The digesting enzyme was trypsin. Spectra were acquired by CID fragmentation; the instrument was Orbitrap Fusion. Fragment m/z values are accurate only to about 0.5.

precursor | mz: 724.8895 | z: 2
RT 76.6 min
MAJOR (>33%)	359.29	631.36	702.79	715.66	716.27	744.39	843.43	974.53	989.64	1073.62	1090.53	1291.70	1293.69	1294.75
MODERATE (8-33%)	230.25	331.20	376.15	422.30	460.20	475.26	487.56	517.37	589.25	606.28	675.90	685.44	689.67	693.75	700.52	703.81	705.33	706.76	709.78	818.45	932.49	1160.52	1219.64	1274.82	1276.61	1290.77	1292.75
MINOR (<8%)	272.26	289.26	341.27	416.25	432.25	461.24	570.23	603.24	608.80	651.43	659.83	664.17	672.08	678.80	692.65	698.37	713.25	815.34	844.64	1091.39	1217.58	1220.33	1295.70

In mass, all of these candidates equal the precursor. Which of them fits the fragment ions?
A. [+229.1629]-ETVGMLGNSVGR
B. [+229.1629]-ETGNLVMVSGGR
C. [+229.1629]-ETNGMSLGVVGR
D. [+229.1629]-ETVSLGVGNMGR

Result: B, [+229.1629]-ETGNLVMVSGGR.

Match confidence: 0.99
Fragment assignments:
289.26,y3
376.15,y4
475.26,y5
606.28,y6
705.33,y7
818.45,y8
932.49,y9
989.64,y10
1090.53,y11
359.29,b1
460.20,b2
517.37,b3
631.36,b4
744.39,b5
843.43,b6
974.53,b7
1073.62,b8
1160.52,b9
1217.58,b10
272.26,y3-NH3
589.25,y6-NH3
331.20,a1
432.25,a2
603.24,a4
715.66,prec-H2O(2+)
461.24,b2 iso1
1091.39,y11 iso1